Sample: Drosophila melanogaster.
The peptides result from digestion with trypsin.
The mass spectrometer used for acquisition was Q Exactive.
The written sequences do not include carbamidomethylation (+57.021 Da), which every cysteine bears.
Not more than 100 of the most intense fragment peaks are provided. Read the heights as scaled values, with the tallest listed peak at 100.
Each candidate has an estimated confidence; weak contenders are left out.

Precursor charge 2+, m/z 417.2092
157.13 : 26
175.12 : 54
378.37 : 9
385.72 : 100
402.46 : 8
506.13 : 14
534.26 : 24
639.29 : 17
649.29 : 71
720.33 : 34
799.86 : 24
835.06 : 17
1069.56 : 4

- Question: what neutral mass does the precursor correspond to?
  832.404 Da = 2 × (m/z − 1.00728).

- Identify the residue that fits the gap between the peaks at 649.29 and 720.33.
  gap=71.04; residue=alanine (A); residue mass=71.04

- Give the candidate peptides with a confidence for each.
  - LADSNSAR	very strong, 98%

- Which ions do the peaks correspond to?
  157.13 (a2) | 175.12 (y1) | 534.26 (y5) | 649.29 (y6) | 720.33 (y7)

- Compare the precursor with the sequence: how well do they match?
  The expected m/z is 417.2092, making the error -0.1 ppm.

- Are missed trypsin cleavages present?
  Missed cleavages: none.

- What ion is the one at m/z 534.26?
  At m/z 534.26 the ion is y5, which denotes the last 5 residues (SNSAR), charge 1+.